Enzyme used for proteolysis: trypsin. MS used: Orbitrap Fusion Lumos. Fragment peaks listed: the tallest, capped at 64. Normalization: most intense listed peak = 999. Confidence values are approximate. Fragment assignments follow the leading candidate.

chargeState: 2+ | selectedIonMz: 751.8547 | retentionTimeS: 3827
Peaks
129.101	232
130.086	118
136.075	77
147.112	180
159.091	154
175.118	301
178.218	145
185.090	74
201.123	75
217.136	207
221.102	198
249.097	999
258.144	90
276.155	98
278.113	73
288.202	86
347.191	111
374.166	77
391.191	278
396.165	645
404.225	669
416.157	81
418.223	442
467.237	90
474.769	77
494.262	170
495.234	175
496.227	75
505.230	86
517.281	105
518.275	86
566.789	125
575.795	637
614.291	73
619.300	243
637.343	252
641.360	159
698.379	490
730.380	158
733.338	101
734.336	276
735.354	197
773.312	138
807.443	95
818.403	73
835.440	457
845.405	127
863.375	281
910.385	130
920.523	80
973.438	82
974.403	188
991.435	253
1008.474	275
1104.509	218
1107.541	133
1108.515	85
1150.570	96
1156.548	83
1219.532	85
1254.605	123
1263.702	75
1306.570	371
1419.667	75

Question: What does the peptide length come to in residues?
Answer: It contains 12 residues.

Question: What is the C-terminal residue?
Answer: It is lysine (K).

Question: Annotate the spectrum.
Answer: y1 +K 147.112, y2 +E 276.155, y3 +A 347.191, y4 +F 494.262, y6 +HV 730.380, y7 +D 845.405, y8 +Y 1008.474, y9 +V 1107.541, y10 +F 1254.605, b2 +(pyro)-QH 249.097, b3 +F 396.165, b4 +V 495.234, b6 +YD 773.312, b7 +H 910.385, b8^2 +V 505.230, b10^2 +FA 614.291, y1-18 129.101, y1-17 130.086, y2-18 258.144, y10-17^2 619.300, b8-18 991.435, b8-18^2 496.227, a2 221.102, a4 467.237, int. YDH 416.157, imm. Y 136.075

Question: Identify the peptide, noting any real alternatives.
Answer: {"(pyro)-QHFVYDHVFAEK": "99%"}
Likely co-fragmented peptide: IRELEGHISDLQEDLDSER (3+), giving y1 175.118, y3 391.191, b5 641.360, b6 698.379, b7 835.440, y7 863.375, y9 1104.509, y10 1219.532, y11 1306.570